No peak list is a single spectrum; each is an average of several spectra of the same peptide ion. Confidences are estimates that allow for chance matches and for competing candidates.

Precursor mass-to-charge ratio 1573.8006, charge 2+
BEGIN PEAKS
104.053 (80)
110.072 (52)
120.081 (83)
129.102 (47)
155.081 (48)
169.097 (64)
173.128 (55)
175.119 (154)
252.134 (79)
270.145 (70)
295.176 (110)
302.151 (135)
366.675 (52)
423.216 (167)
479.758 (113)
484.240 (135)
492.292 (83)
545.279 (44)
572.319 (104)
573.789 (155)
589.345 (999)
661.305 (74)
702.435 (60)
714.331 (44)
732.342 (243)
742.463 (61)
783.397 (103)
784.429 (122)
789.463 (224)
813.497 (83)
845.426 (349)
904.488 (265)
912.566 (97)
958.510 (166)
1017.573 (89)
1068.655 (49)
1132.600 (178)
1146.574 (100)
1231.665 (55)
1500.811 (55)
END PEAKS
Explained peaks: {"175.119": "y1", "492.292": "y4", "589.345": "y5", "702.435": "y6", "789.463": "y7", "904.488": "y8", "1017.573": "y9", "1132.600": "y10", "1231.665": "y11", "1500.811": "y14", "661.305": "b6", "732.342": "b7", "845.426": "b8", "958.510": "b9", "572.319": "y5-17", "714.331": "b7-18", "155.081": "internal PG", "169.097": "internal PA", "252.134": "internal PAT-18", "270.145": "internal PAT", "302.151": "internal PGF", "484.240": "internal PATVD", "104.053": "Imm-M", "110.072": "Imm-H", "120.081": "Imm-F"}
Call: GHHTDIAIIM[+15.9949]GLAGNEPATVDIDSIPGFIR
ID confidence: 0.90
Mods: oxidation on M10 | Share of listed intensity explained: 74% | Bonds covered: 14 of 29 | Protein's organism: Escherichia coli

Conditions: Source organism: Escherichia coli. Frag. method: HCD.